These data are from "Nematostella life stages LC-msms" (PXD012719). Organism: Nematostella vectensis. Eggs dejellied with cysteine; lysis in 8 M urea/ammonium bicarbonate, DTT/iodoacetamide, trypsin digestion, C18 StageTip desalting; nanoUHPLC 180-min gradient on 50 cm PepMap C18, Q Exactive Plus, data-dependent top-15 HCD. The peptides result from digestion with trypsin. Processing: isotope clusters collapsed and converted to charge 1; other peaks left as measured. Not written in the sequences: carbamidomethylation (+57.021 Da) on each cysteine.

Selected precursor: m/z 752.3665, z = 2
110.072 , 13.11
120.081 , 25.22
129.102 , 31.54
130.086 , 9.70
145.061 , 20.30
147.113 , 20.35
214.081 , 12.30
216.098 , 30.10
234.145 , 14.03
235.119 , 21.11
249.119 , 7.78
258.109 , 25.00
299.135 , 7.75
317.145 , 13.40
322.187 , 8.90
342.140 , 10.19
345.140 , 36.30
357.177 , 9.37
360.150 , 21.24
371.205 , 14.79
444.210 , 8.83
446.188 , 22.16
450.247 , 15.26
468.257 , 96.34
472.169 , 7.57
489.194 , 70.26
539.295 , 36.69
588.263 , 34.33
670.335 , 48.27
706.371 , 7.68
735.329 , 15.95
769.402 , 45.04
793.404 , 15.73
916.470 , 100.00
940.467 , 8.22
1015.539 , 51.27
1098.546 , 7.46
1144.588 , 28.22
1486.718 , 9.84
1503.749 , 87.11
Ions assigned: [(147.113, "y1 +K"), (234.145, "y2 +S"), (371.205, "y3 +H"), (468.257, "y4 +P"), (539.295, "y5 +A"), (670.335, "y6 +M"), (769.402, "y7 +V"), (916.470, "y8 +F"), (1015.539, "y9 +V"), (1144.588, "y10 +E"), (145.061, "b1 +(carb)-T"), (360.150, "b3 +SQ"), (489.194, "b4 +E"), (588.263, "b5 +V"), (735.329, "b6 +F"), (129.102, "y1-H2O"), (130.086, "y1-NH3"), (450.247, "y4-H2O"), (214.081, "b2-H2O"), (342.140, "b3-H2O"), (472.169, "b4-NH3"), (216.098, "int SQ"), (235.119, "int PH"), (258.109, "int QE"), (345.140, "int SQE"), (357.177, "int QEV"), (444.210, "int SQEV"), (110.072, "immonium H"), (120.081, "immonium F")]
First choice: (carb)-TSQEVFVMAPHSK (90%)
Modifications: carbamylation on the N-terminus | Chemical formula: C65H102N18O21S | Explained intensity: 82% | Bonds covered: 11 of 12 | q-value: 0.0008 | Observed mass: 1502.718 Da